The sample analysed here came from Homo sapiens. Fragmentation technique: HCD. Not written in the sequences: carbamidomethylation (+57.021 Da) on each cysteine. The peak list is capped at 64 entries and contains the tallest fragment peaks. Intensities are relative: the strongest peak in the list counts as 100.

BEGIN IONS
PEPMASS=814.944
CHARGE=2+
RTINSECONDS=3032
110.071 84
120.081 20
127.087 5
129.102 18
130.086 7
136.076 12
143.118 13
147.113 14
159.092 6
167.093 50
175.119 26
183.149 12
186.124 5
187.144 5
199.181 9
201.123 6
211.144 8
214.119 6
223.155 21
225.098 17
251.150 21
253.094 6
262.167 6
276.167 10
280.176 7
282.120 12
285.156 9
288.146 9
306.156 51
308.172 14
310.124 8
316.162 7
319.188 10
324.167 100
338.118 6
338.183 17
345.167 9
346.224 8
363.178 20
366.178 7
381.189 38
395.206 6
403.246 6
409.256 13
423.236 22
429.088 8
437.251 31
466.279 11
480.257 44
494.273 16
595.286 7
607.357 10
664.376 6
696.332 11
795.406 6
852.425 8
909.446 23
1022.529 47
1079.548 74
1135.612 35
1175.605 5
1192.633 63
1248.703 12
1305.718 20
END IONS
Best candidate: VSHLLGINVTDFTRG
P(correct): 0.99
Runners-up: none in contention
Modified residues: none; Elemental formula: C72H117N21O22; Monoisotopic mass: 1627.8682 Da; Intensity explained: 60%; Bonds covered: 9 of 14; Taxon: Homo sapiens; Observed mass: 1627.873 Da; Residues the ladder does not order: V1-H3, F12-G15
Peaks accounted for: {"110.071": "imm H", "120.081": "imm F", "186.124": "internal NV-CO", "201.123": "internal VT", "214.119": "internal NV", "223.155": "internal HL-CO", "225.098": "internal SH", "251.150": "internal HL", "285.156": "internal GIN", "306.156": "b3-H2O+", "316.162": "y3-NH3+", "324.167": "b3+", "338.183": "internal SHL", "409.256": "a4+", "437.251": "b4+", "480.257": "y4+", "595.286": "y5+", "607.357": "b6+", "696.332": "y6+", "795.406": "y7+", "909.446": "y8+", "1022.529": "y9+", "1079.548": "y10+", "1175.605": "y11-NH3+", "1192.633": "y11+", "1305.718": "y12+"}